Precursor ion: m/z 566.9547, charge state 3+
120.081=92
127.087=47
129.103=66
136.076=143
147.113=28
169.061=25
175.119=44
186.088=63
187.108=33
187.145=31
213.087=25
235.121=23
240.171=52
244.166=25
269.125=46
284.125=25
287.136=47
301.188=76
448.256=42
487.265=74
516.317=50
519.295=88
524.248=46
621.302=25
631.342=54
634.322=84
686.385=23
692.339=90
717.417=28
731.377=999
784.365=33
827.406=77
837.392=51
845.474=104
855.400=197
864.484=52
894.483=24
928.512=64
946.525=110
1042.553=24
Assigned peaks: 120.081 -> Imm-F, 129.103 -> y(1)-H2O+, 136.076 -> Imm-Y, 147.113 -> y(1)+, 213.087 -> int. PD, 235.121 -> int. PH, 244.166 -> y(2)+, 284.125 -> int. PDA, 301.188 -> y(3)+, 448.256 -> y(4)+, 519.295 -> y(5)+, 621.302 -> int. PHTLGD, 634.322 -> y(6)+, 692.339 -> b(7)+, 731.377 -> y(7)+, 827.406 -> a(8)+, 837.392 -> b(8)-H2O+, 855.400 -> b(8)+
Ranked matches:
1) APHTLGDYLPDAFGPK | 0.99
Modified residues: none
Chemical formula: C79H115N19O23
Mass error: +0.6 ppm
Backbone bonds with an ion: 9 of 15
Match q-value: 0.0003
Taxon: Enterobacter cloacae

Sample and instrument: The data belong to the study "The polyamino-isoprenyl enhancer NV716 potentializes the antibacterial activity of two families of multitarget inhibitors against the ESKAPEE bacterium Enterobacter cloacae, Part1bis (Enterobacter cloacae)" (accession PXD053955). Sample source (organism): Enterobacter cloacae. Conditions of this sample: strain: ATCC 23355; material: cell lysate; extract: streptavidin enrichment of click-labelled proteins. Digestion enzyme: trypsin. MS/MS acquired on Q Exactive Plus. Processing: isotope clusters collapsed and converted to charge 1; other peaks left as measured.